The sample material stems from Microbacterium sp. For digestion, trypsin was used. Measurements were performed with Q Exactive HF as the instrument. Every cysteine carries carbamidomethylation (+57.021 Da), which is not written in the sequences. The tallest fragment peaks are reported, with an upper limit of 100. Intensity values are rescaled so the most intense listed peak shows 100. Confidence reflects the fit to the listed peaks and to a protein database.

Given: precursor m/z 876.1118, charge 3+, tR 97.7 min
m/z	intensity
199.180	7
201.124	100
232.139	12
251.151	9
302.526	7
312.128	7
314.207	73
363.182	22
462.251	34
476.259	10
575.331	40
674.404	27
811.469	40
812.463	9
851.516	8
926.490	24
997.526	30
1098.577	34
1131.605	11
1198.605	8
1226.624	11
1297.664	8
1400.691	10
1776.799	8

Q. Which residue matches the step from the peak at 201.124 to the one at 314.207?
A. The separation is 113.083, consistent with leucine or isoleucine (L/I) at residue mass 113.084.

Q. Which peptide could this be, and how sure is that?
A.
  TVLLSSHLMSEMAQTADHVIVMGR (very high)

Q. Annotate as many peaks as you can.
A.
mz,ion
232.14,y2 +GR
363.18,y3 +M
462.25,y4 +V
575.33,y5 +I
674.40,y6 +V
811.47,y7 +H
926.49,y8 +D
997.53,y9 +A
1098.58,y10 +T
1226.62,y11 +Q
1297.66,y12 +A
201.12,b2 +TV
314.21,b3 +L
1198.61,b11
1400.69,b13 +MA
251.15,int. HL
312.13,int. SSH

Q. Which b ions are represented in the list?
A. b2, b3, b11 and b13.

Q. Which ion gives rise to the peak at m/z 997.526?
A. m/z 997.526 is y9: the last 9 residues (ADHVIVMGR), charge 1+.